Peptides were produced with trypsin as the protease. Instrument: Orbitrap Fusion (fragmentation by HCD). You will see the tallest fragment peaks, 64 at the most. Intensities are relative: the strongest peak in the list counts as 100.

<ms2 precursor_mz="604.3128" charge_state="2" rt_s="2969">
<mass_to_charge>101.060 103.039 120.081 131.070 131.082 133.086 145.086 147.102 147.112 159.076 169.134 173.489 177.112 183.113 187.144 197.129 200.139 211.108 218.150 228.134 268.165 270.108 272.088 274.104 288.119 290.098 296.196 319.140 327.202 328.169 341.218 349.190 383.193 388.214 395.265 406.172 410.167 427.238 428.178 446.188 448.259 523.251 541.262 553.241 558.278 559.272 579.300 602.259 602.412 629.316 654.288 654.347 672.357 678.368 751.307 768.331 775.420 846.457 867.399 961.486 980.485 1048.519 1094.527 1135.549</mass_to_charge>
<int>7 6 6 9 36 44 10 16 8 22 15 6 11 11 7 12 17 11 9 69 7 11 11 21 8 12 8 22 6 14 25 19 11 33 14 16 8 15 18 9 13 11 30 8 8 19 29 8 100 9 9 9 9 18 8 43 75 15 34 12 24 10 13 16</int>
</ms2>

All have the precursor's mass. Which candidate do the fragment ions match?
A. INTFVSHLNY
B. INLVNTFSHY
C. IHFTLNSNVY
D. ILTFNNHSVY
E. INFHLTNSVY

Result: B, INLVNTFSHY. The matched b and y ions number 3 for A, 10 for B, 1 for C, 1 for D and 3 for E.

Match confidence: 0.90
Matched peaks: b2 228.134, y6 768.331, y7 867.399, b3 341.218, y8 980.485, y2 319.140, a2 200.139, y3 406.172, y9 1094.527, b2-17 211.108, y5 654.288, y6-17 751.307, y4 553.241, internal NLV 327.202, immonium F 120.081